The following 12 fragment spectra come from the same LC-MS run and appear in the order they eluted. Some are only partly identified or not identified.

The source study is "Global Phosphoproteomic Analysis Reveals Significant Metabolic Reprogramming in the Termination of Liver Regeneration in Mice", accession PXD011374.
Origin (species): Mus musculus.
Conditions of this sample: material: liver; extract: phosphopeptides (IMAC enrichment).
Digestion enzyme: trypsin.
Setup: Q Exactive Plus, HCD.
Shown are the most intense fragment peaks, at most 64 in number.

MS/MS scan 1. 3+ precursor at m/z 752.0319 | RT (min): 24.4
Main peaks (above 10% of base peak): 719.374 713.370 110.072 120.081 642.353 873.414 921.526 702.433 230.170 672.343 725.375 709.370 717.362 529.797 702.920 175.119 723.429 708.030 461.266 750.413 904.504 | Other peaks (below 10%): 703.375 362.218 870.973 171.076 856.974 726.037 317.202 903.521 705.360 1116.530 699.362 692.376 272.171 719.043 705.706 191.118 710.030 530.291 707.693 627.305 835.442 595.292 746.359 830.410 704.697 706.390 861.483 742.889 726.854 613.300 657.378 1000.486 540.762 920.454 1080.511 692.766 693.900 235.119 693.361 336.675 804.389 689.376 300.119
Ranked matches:
#1 [+229.1629]-SPSSESS[+79.9663]PQHPTPPTRPR (0.98)
Cleavages seen: 9 of 17 | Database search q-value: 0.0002 | Source protein: Dual specificity mitogen-activated protein kinase kinase 7 (Map2k7, Q8CE90) | Precursor neutral mass: 2253.074 Da
Annotated peaks:
- imm. H, 110.072
- y1+, 175.119
- intact tag, 230.170
- internal-HP, 235.119
- y2+, 272.171
- b1+, 317.202
- y6++, 362.218
- y8++, 461.266
- y9++, 529.797
- y11++, 642.353
- b5+, 717.362
- precursor-H3PO4+++, 719.374
- y6+, 723.429
- precursor-NH3+++, 746.359
- b6+, 804.389
- b7-H3PO4+, 873.414
- y8-H2O+, 903.521
- y8-NH3+, 904.504
- y17-H3PO4++, 920.454
- y8+, 921.526

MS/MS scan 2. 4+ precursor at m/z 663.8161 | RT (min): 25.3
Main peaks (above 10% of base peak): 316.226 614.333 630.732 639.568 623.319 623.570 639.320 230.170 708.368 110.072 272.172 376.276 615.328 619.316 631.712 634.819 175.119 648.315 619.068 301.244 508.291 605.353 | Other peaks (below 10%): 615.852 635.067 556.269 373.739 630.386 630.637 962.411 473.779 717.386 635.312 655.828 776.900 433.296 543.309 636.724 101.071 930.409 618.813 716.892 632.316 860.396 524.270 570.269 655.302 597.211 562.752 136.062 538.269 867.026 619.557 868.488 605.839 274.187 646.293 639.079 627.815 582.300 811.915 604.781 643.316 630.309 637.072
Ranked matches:
#1 [+229.1629]-VM[+15.9949]HTQC[+57.0215]HSTPDS[+79.9663]AEDVRK[+229.1629] (0.45)
#2 [+229.1629]-VM[+15.9949]HTQC[+57.0215]HS[+79.9663]TPDSAEDVRK[+229.1629] (0.30)
#3 [+229.1629]-VM[+15.9949]HTQC[+57.0215]HST[+79.9663]PDSAEDVRK[+229.1629] (0.15)
Too few site-determining ions to place the modification firmly.
Source protein: Alpha-2-HS-glycoprotein (Ahsg, P29699) | Precursor neutral mass: 2651.235 Da
Annotated peaks under the best match:
- imm. Q, 101.071
- imm. H, 110.072
- intact tag, 230.170
- a1+, 301.244
- y3++, 316.226
- y4++, 373.739
- y1+, 376.276
- y6++, 473.779
- y7-H3PO4++, 508.291
- b7++, 570.269
- b8-H2O++, 604.781
- y9-H3PO4++, 614.333
- precursor-H3PO4++++, 639.320
- precursor-H3PO4++++ M+1, 639.568
- b9-H2O++, 655.302
- y11-H3PO4++, 708.368
- y12-H3PO4++, 776.900
- b15-H3PO4++, 962.411

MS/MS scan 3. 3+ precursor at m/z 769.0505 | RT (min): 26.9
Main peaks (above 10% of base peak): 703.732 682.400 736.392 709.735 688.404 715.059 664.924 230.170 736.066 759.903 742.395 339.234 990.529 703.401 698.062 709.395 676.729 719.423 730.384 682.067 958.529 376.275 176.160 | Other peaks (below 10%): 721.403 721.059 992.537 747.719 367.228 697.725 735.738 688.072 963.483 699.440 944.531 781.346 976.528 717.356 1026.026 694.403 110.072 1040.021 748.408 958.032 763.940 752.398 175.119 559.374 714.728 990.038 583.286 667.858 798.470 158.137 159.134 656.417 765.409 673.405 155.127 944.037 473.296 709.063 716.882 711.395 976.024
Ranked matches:
#1 [+229.1629]-HM[+15.9949]S[+79.9663]ES[+79.9663]PNRK[+229.1629]VEK[+229.1629] (0.99)
Cleavages seen: 4 of 11 | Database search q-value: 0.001 | Source protein: Peptidyl-prolyl cis-trans isomerase G (Ppig, A2AR02) | Precursor neutral mass: 2304.130 Da
Annotated peaks:
- imm. H, 110.072
- intact tag, 230.170
- a1+, 339.234
- b1+, 367.228
- y1+, 376.275
- y5++, 559.374
- b3-H3PO4+, 583.286
- y7-NH3++, 656.417
- y7++, 664.924
- y8-H3PO4++, 699.440
- precursor-H3PO4+++, 736.392
- precursor-CH4SO+++, 747.719

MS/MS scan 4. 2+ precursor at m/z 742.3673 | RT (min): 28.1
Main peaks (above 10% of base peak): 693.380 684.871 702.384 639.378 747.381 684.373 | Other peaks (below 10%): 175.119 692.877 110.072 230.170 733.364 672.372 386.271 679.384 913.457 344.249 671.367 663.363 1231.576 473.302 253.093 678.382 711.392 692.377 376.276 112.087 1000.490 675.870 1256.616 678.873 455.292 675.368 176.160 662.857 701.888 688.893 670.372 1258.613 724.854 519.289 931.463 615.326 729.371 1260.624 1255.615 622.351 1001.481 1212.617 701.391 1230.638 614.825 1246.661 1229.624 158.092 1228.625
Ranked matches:
#1 [+229.1629]-RSPS[+79.9663]PMGTSVR (0.90)
#2 [+229.1629]-RS[+79.9663]PSPMGTSVR (0.05)
Too few site-determining ions to place the modification firmly.
Cleavages seen: 5 of 10 | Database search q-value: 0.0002 | Source protein: Pleckstrin homology-like domain family B member 2 (Phldb2, Q8K1N2) | Precursor neutral mass: 1482.720 Da
Annotated peaks under the best match:
- imm. R-NH3, 112.087
- y1-NH3+, 158.092
- y1+, 175.119
- intact tag, 230.170
- b1+, 386.271
- b2-H2O+, 455.292
- b2+, 473.302
- y5+, 519.289
- b4-H3PO4+, 639.378
- precursor-H3PO4++, 693.380
- y7-H2O+, 729.371
- precursor-H2O++, 733.364
- y7+, 747.381
- y9-H3PO4+, 913.457
- y10-H3PO4+, 1000.490

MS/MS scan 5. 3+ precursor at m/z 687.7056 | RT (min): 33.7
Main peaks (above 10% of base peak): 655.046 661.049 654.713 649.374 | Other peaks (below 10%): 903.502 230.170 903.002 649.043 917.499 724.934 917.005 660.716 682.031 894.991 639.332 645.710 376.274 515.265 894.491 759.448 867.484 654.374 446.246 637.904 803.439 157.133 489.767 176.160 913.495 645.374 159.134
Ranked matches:
#1 [+229.1629]-SES[+79.9663]LK[+229.1629]GREEMK[+229.1629] (0.90)
Cleavages seen: 4 of 10 | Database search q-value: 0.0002 | Source protein: Rho guanine nucleotide exchange factor 11 (Arhgef11, Q68FM7) | Precursor neutral mass: 2060.095 Da
Annotated peaks:
- intact tag, 230.170
- y1+, 376.274
- b2+, 446.246
- y6++, 489.767
- b3-H3PO4+, 515.265
- precursor-H3PO4+++, 655.046
- precursor-NH3+++, 682.031
- y8++, 724.934
- y9-H3PO4++, 759.448
- y5-H2O+, 903.502

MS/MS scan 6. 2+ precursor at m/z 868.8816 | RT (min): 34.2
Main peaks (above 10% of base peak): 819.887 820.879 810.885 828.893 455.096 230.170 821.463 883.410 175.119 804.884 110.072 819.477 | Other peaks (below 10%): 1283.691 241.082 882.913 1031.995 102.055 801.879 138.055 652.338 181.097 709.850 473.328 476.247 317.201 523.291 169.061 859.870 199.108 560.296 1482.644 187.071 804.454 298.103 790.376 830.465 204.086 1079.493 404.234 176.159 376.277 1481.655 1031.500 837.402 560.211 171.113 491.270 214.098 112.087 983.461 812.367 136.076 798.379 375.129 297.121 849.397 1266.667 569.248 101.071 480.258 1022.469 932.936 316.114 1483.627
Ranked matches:
#1 [+229.1629]-SSSS[+79.9663]TETMHFASR (0.90)
Cleavages seen: 7 of 12 | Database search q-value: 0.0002 | Source protein: DENN domain containing 4A (Dennd4a, E9Q8V6) | Precursor neutral mass: 1735.749 Da
Annotated peaks:
- imm. E, 102.055
- imm. H, 110.072
- imm. R-NH3, 112.087
- y1+, 175.119
- intact tag, 230.170
- b1+, 317.201
- b2+, 404.234
- y4+, 480.258
- b3+, 491.270
- b6-H3PO4+, 790.376
- precursor-H3PO4++, 819.887
- y7+, 849.397
- precursor-H2O++, 859.870
- b8-H3PO4+, 1022.469
- y9+, 1079.493

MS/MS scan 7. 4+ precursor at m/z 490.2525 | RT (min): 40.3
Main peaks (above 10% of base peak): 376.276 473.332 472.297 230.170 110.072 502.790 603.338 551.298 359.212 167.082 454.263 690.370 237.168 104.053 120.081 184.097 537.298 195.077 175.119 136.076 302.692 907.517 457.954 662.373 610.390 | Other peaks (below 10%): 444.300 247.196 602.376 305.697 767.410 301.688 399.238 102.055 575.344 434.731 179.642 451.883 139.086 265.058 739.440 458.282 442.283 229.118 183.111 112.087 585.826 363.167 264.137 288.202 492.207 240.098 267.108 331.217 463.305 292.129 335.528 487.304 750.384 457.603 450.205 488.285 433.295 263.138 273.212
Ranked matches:
#1 [+229.1629]-ELMSPS[+79.9663]PPAEHPK[+229.1629] (0.99)
Cleavages seen: 9 of 12 | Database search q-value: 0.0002 | Source protein: Proline and serine-rich protein 2 (Proser2, Q8C5R2) | Precursor neutral mass: 1956.981 Da
Annotated peaks:
- imm. E, 102.055
- imm. M, 104.053
- imm. H, 110.072
- intact tag, 230.170
- y2++, 237.168
- internal-PS[+79.9663], 265.058
- internal-EH, 267.108
- y3++, 305.697
- a1+, 331.217
- y7+++, 335.528
- b1+, 359.212
- y1+, 376.276
- a2+, 444.300
- y6++, 454.263
- b2+, 472.297
- y2+, 473.332
- y7++, 502.790
- y8-H3PO4++, 537.298
- a3+, 575.344
- y9-H3PO4++, 585.826
- b3+, 603.338
- y3+, 610.390
- a4+, 662.373
- b4+, 690.370
- y6+, 907.517

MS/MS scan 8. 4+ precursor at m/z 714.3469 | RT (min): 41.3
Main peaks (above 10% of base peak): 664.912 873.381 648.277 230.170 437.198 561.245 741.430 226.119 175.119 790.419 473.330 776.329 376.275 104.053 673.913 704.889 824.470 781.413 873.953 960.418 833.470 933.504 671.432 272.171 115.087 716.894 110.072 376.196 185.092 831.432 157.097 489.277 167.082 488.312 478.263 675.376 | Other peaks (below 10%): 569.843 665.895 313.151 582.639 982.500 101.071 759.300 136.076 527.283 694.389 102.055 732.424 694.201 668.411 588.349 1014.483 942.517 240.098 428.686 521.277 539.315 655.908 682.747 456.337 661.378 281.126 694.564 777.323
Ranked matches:
#1 [+229.1629]-K[+229.1629]RYS[+79.9663]YLTEPSMSPQSPC[+57.0215]ER (0.99)
Cleavages seen: 8 of 18 | Source protein: Ankyrin-3 (Ank3, G5E8K5) | Precursor neutral mass: 2853.358 Da
Annotated peaks:
- imm. Q, 101.071
- imm. E, 102.055
- imm. M, 104.053
- imm. Y, 136.076
- internal-PS-CO, 157.097
- internal-PS-H2O, 167.082
- y1+, 175.119
- internal-PS, 185.092
- internal-PQ, 226.119
- intact tag, 230.170
- y4++, 281.126
- internal-SPQ, 313.151
- y7-NH3++, 428.686
- y7++, 437.198
- b4-H3PO4++, 488.312
- b8+++, 527.283
- y4+, 561.245
- b5-H3PO4++, 569.843
- y5+, 648.277
- b6++, 675.376
- b7-H2O++, 716.894
- b8-H3PO4++, 741.430
- y6+, 776.329
- b8-H2O++, 781.413
- b8++, 790.419
- b10-H3PO4++, 833.470
- y7+, 873.381
- b10-NH3++, 873.953
- b12-H3PO4++, 942.517
- y8+, 960.418
- b12-H2O++, 982.500

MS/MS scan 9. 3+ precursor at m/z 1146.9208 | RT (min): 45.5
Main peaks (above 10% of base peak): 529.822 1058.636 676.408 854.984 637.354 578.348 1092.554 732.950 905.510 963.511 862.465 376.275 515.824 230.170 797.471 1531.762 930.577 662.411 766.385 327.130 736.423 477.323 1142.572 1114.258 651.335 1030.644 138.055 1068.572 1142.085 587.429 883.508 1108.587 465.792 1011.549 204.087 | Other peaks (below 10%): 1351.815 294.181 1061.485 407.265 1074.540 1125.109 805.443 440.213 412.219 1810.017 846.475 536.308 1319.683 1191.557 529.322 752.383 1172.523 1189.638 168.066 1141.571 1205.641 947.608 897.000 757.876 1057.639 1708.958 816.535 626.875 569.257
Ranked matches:
#1 [+229.1629]-K[+229.1629]TQNQPPVLEDTPDNIETGS[+79.9663]VC[+57.0215]TK[+229.1629] (0.99)
Cleavages seen: 19 of 23 | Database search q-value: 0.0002 | Source protein: Solute carrier family 23 member 1 (Slc23a1, Q9Z2J0) | Precursor neutral mass: 3437.741 Da
Annotated peaks:
- intact tag, 230.170
- internal-PPV, 294.181
- internal-PDN, 327.130
- y1+, 376.275
- internal-PPVL, 407.265
- internal-PDNI, 440.213
- b4++, 465.792
- y2+, 477.323
- b5++, 529.822
- internal-PPVLE, 536.308
- internal-PDNIE, 569.257
- b6++, 578.348
- b1+, 587.429
- b7++, 626.875
- y3+, 637.354
- internal-PPVLED, 651.335
- b8++, 676.408
- b9++, 732.950
- y4+, 736.423
- y12-H3PO4++, 766.385
- b10++, 797.471
- y5-H3PO4+, 805.443
- b3+, 816.535
- b11-NH3++, 846.475
- b11++, 854.984
- y6-H3PO4+, 862.465
- b12-NH3++, 897.000
- b12++, 905.510
- b4+, 930.577
- y7-H3PO4+, 963.511
- b14++, 1011.549
- a5+, 1030.644
- b5+, 1058.636
- y7+, 1061.485
- b15++, 1068.572
- y8-H3PO4+, 1092.554
- precursor-H3PO4+++, 1114.258
- b16++, 1125.109
- y8-H2O+, 1172.523
- b17++, 1189.638
- y9-H3PO4+, 1205.641
- y10-H3PO4+, 1319.683
- b8+, 1351.815
- y12-H3PO4+, 1531.762
- b11+, 1708.958
- b12+, 1810.017

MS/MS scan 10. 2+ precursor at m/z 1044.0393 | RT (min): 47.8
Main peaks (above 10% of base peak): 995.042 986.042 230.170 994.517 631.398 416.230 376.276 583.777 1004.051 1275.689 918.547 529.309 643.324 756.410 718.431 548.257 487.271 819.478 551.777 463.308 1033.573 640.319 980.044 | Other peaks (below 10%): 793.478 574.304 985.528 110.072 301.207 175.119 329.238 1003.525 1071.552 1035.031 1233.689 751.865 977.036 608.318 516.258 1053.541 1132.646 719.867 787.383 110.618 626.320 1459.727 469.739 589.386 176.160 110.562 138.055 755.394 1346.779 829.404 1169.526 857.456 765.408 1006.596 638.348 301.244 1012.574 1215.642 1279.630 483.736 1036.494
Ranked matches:
#1 [+229.1629]-ADASS[+79.9663]LTVDVTSPASK[+229.1629] (0.98)
Cleavages seen: 14 of 15 | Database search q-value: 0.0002 | Source protein: Golgi reassembly-stacking protein 2 (Gorasp2, Q99JX3) | Precursor neutral mass: 2086.064 Da
Annotated peaks:
- intact tag, 230.170
- b1+, 301.207
- y1+, 376.276
- b2+, 416.230
- y2+, 463.308
- b3+, 487.271
- b4+, 574.304
- y4+, 631.398
- b5-H3PO4+, 643.324
- y5+, 718.431
- b6-H3PO4+, 756.410
- y6+, 819.478
- b7-H3PO4+, 857.456
- y7+, 918.547
- precursor-H3PO4++, 995.042
- y8+, 1033.573
- precursor-H2O++, 1035.031
- b8-H2O+, 1036.494
- b9-H3PO4+, 1071.552
- y9+, 1132.646
- b9+, 1169.526
- y10+, 1233.689
- y11+, 1346.779

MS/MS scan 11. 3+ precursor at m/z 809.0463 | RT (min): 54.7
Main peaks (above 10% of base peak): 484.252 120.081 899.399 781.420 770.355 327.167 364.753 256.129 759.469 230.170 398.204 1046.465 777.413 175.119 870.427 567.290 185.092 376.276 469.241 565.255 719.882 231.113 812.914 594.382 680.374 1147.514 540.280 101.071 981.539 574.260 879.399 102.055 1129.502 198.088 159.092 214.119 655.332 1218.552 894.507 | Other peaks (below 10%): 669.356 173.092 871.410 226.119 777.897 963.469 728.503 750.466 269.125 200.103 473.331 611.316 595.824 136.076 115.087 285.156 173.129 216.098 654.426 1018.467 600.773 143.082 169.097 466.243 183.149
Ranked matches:
#1 [+229.1629]-YFDDEFTAQSITIT[+79.9663]PPDR (0.99)
Cleavages seen: 9 of 17 | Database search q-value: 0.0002 | Source protein: RAC-beta serine/threonine-protein kinase (Akt2, Q60823) | Precursor neutral mass: 2424.117 Da
Annotated peaks:
- imm. Q, 101.071
- imm. E, 102.055
- imm. F, 120.081
- imm. Y, 136.076
- internal-TA, 173.092
- y1+, 175.119
- internal-QS-H2O, 198.088
- internal-AQ, 200.103
- internal-QS, 216.098
- intact tag, 230.170
- y4-H2O+, 466.243
- y4+, 484.252
- y5-H3PO4+, 567.290
- b3+, 655.332
- y6-H3PO4+, 680.374
- b4+, 770.355
- y7-H3PO4+, 781.420
- a5+, 871.410
- y7+, 879.399
- y8-H3PO4+, 894.507
- b5+, 899.399
- y9-H3PO4+, 981.539
- a6+, 1018.467
- b6+, 1046.465
- b7-H2O+, 1129.502
- b7+, 1147.514
- b8+, 1218.552

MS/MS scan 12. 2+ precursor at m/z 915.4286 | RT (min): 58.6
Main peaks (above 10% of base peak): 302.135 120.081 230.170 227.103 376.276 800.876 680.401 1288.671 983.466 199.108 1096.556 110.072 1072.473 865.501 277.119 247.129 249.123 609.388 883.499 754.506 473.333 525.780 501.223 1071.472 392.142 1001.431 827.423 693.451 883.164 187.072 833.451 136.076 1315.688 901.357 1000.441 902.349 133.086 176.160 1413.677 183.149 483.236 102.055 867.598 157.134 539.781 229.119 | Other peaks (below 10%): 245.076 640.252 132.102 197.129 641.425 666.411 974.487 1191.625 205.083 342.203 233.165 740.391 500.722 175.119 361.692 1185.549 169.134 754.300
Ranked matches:
#1 [+229.1629]-YLSM[+15.9949]SSS[+79.9663]IIFEDI (0.60)
#2 [+229.1629]-YLSM[+15.9949]SS[+79.9663]SIIFEDI (0.35)
Too few site-determining ions to place the modification firmly.
Source protein: G-protein coupled receptor-associated protein LMBRD2 (Lmbrd2, Q8C561) | Precursor neutral mass: 1828.843 Da
Annotated peaks under the best match:
- imm. E, 102.055
- imm. F, 120.081
- y1+, 132.102
- imm. Y, 136.076
- y2-H2O+, 229.119
- intact tag, 230.170
- y2+, 247.129
- b4+, 740.391
- b5+, 827.423
- b7-H3PO4+, 983.466
- y9-H2O+, 1072.473
- b8-H3PO4+, 1096.556